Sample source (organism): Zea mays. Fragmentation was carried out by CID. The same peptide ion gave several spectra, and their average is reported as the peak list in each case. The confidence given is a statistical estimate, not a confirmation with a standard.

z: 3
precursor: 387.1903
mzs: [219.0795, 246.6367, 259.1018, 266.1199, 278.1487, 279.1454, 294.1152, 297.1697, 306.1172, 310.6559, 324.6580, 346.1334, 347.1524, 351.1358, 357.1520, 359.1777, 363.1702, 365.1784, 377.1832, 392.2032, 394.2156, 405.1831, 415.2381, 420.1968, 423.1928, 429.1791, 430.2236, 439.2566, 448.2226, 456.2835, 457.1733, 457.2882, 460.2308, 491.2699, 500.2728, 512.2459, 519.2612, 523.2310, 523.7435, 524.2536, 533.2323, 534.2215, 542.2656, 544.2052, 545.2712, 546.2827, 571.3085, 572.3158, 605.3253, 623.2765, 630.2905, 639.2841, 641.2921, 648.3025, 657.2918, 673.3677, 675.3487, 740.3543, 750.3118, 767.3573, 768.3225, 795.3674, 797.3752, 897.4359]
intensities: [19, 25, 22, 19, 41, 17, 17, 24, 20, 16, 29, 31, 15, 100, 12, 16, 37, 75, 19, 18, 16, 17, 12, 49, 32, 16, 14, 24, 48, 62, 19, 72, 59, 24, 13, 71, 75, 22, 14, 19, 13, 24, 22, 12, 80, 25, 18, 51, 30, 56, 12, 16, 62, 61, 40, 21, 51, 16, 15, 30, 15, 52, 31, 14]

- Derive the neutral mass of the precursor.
  Evaluating 3 × (m/z − 1.00728) gives 1158.549 Da.

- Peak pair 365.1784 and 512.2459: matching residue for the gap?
  With a residue mass of 147.0684, phenylalanine (F) matches the gap of 147.0675.

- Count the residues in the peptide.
  It has 10 residues.

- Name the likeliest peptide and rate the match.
  PQHGVEFSMK, almost certain

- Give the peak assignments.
  278.1487 = y2, 324.6580 = b6²⁺, 363.1702 = b3, 365.1784 = y3, 392.2032 = a4, 420.1968 = b4, 423.1928 = internal HGVE, 491.2699 = a5, 512.2459 = y4, 519.2612 = b5, 523.2310 = y9-NH3²⁺, 623.2765 = y5-H2O, 630.2905 = b6-H2O, 641.2921 = y5, 648.3025 = b6, 740.3543 = y6, 795.3674 = b7, 797.3752 = y7